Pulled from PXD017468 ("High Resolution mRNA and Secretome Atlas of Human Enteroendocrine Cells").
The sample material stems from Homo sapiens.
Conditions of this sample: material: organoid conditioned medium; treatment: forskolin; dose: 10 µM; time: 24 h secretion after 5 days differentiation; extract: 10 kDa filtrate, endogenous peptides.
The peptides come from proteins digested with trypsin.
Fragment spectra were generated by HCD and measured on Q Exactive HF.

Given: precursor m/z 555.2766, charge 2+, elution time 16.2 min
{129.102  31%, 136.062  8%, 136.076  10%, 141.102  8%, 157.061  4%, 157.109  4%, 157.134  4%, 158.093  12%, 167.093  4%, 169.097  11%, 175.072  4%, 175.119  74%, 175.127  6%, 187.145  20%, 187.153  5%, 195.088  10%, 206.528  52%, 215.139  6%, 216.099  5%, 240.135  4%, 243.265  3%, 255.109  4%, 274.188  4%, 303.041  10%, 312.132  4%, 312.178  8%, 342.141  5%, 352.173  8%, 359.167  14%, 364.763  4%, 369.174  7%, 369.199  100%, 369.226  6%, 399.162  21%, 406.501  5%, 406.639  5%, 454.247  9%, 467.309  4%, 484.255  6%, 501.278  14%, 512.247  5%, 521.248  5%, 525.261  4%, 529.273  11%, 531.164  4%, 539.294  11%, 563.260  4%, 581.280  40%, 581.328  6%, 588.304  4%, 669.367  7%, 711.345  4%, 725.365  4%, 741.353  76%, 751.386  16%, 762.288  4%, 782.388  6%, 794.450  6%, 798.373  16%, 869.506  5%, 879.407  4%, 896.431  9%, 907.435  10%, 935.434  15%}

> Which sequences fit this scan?
SDRGIPDGHR [99%]

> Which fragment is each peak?
m/z 157.109: y(1)-H2O
m/z 158.093: y(1)-NH3
m/z 167.093: int. GH-CO
m/z 175.072: a(2)
m/z 175.119: y(1)
m/z 195.088: int. GH
m/z 312.178: y(2)
m/z 342.141: b(3)-NH3
m/z 352.173: y(3)-NH3
m/z 359.167: b(3)
m/z 369.199: y(3)
m/z 399.162: b(4)-NH3
m/z 454.247: y(8)(2+)
m/z 501.278: a(5)
m/z 512.247: b(5)-NH3
m/z 529.273: b(5)
m/z 581.280: y(5)
m/z 741.353: b(7)
m/z 751.386: y(7)
m/z 798.373: b(8)
m/z 907.435: a(9)
m/z 935.434: b(9)

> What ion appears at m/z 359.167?
Peak m/z 359.167 -> b(3): the first 3 residues (SDR), charge 1+.

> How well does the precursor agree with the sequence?
The mass error is +1.2 ppm, as the calculated m/z is 555.2760.